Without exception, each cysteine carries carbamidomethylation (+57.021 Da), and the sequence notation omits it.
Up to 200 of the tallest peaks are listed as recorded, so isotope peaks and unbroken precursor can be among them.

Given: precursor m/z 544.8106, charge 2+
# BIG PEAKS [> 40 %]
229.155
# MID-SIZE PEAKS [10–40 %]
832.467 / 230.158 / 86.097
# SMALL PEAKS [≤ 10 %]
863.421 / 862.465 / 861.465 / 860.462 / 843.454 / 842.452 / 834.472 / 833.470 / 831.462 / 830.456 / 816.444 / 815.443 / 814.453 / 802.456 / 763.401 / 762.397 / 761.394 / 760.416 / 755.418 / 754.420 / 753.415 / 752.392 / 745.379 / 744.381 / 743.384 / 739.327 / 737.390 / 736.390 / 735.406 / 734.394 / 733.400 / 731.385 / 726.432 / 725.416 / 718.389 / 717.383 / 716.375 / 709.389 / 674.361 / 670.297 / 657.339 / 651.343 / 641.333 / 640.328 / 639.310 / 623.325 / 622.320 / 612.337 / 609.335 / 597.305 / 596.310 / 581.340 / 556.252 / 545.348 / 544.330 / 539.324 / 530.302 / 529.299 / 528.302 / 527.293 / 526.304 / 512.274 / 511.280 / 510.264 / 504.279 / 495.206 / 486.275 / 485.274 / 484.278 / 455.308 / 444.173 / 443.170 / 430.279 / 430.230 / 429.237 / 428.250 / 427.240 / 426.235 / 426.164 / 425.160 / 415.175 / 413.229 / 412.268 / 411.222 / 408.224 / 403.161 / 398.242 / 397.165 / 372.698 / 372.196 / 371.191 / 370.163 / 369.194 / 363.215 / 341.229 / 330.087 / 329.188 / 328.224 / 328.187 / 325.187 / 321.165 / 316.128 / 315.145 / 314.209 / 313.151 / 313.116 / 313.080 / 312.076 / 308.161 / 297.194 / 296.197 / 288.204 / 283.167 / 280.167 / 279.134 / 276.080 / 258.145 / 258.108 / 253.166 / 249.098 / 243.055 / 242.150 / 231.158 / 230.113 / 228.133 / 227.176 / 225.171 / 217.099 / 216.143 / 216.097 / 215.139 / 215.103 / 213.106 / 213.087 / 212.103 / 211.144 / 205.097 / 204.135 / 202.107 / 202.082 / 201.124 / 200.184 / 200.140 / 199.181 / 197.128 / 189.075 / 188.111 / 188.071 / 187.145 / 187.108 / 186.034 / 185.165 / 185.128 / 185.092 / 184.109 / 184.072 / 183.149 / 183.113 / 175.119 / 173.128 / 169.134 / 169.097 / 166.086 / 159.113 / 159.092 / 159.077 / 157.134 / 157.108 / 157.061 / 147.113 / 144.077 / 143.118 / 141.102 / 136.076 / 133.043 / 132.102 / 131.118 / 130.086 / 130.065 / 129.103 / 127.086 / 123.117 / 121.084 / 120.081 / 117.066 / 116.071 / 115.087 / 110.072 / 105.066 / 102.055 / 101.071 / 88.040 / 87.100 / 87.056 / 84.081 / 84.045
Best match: RLAADFSVPL 0.50
Measured neutral mass: 1087.607 Da
Fragment assignments: 86.10 immonium L/I, 87.10 immonium L/I isotope, 88.04 immonium D, 120.08 immonium F, 121.08 immonium F isotope, 132.10 y1, 157.13 int LA-28, 159.11 int SV-28, 169.10 int SV-18, 169.13 int VP-28, 185.13 int LA, 187.11 int SV, 188.11 int SV isotope, 197.13 int VP, 211.14 y2-18, 229.16 y2, 230.16 y2 isotope, 253.17 b2-17, 258.11 int AAD, 328.22 y3, 341.23 b3, 371.19 int LAAD, 372.20 b7-18^2+, 372.70 b7-18^2+ isotope, 412.27 b4, 510.26 b5-17, 527.29 b5, 657.34 b6-17, 674.36 b6, 733.40 a7, 743.38 b7-18, 744.38 b7-18 isotope, 745.38 b7-18 2nd isotope, 761.39 b7, 762.40 b7 isotope, 763.40 b7 2nd isotope, 832.47 a8, 833.47 a8 isotope, 834.47 a8 2nd isotope, 842.45 b8-18, 843.45 b8-18 isotope, 860.46 b8, 861.47 b8 isotope, 862.47 b8 2nd isotope

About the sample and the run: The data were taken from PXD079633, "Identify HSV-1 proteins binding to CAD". The sample comes from Homo sapiens. Experimental condition: strain: HEK293T; material: cell lysate; genotype: overexpression of Flag-tagged CAD; treatment: HSV-1 infection. Peptides were produced with trypsin as the protease. Peptides were fragmented with HCD and the spectra were recorded on Q Exactive.